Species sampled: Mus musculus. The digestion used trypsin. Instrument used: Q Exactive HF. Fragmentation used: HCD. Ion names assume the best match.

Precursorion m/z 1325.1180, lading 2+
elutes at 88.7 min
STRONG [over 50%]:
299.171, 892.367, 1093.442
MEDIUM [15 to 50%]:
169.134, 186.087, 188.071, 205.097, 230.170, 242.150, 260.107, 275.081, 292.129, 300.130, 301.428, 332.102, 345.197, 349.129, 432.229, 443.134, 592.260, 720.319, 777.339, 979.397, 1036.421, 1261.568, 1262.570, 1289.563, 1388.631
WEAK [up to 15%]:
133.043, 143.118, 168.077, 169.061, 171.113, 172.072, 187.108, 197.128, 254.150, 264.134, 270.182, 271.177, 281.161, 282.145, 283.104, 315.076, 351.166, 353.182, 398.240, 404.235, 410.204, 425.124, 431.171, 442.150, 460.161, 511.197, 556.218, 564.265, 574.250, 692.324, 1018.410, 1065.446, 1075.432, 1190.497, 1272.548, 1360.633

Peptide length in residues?
23 residues in total.

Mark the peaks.
133.043: Imm-C(cam)
143.118: GI-28 internal
169.134: PV-28 internal
171.113: GI internal
172.072: NG internal
186.087: QG internal
187.108: VS internal
197.128: PV internal
205.097: y1
230.170: whole tag
242.150: QL internal
254.150: GPV internal
260.107: VC[Carbamidomethyl] internal
270.182: GIV internal
275.081: C[Carbamidomethyl]N internal
292.129: y2
299.171: GQL internal
300.130: NGQ internal
332.102: C[Carbamidomethyl]NG internal
345.197: b1
398.240: QGIV internal
404.235: a2
431.171: VC[Carbamidomethyl]NG internal
432.229: b2
460.161: C[Carbamidomethyl]NGQ internal
564.265: a3
574.250: b3-18
592.260: b3
692.324: a4
720.319: b4
777.339: b5
892.367: b6
979.397: b7
1018.410: b8-18
1036.421: b8
1065.446: a9
1075.432: b9-18
1093.442: b9
1190.497: b10
1261.568: a11
1262.570: a11 isotope
1289.563: b11
1360.633: a12
1388.631: b12

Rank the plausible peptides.
[TMT6plex]-DSC[Carbamidomethyl]QGDSGGPVVC[Carbamidomethyl]NGQLQGIVSW
Reliability: 99%
Not ruled out: n/a

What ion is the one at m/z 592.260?
m/z 592.260 is assigned as b3, that is, the first 3 residues (DSC), charge 1+.